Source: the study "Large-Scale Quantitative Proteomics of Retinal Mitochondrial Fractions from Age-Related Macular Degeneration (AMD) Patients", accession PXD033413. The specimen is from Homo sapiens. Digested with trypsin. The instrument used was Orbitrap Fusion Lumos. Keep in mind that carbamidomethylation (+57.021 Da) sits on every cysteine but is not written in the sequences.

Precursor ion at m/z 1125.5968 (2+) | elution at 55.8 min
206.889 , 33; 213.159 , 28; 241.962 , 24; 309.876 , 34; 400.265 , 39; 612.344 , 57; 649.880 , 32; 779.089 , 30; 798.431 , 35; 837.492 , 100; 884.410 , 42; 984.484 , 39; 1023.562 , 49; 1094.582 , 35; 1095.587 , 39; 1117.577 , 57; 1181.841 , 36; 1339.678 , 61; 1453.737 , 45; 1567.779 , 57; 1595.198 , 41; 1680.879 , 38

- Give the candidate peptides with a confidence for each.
  VLAGQTLDINMAGEPKPDRPK (99%)

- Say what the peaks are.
  * 400.265 = y3
* 612.344 = y5
* 837.492 = y7
* 1023.562 = y9
* 1094.582 = y10
* 1339.678 = y12
* 1567.779 = y14
* 1680.879 = y15
* 213.159 = b2
* 798.431 = b8
* 1095.587 = y10 M+1

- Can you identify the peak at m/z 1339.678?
  The ion y12 gives the peak at m/z 1339.678; it corresponds to the last 12 residues (NMAGEPKPDRPK), charge 1+.

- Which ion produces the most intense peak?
  The ion y7 gives the peak at m/z 837.492; it corresponds to the last 7 residues (PKPDRPK), charge 1+.

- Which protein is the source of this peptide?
  RNA-binding protein Raly (RALY, Q9UKM9), residues 79 to 99.

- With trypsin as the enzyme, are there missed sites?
  No.